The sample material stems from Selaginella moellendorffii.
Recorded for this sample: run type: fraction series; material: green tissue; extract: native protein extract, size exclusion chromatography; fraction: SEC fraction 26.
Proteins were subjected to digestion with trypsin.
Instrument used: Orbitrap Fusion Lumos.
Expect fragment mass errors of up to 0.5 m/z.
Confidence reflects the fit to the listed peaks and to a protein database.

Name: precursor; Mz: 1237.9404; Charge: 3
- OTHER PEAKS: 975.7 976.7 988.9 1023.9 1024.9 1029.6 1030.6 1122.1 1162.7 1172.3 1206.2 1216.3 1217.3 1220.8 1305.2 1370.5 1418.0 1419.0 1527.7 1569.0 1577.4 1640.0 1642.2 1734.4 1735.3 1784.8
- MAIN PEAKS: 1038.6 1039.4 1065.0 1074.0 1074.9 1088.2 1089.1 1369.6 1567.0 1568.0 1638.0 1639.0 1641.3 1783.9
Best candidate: DLPTAGLANVAATVM[Oxidation]NLHGLVAPSDYEPSMVEWVQ
Confidence: 60%
Runners-up: -
Annotation: 975.7 [y8], 976.7 [y8 isotope], 988.9 [b20++], 1023.9 [b11], 1024.9 [b11 isotope], 1065.0 [b22-H2O++], 1074.0 [b22++], 1369.6 [b27++], 1418.0 [b28++], 1567.0 [y13], 1568.0 [y13 isotope], 1638.0 [y14], 1639.0 [y14 isotope], 1641.3 [b32++]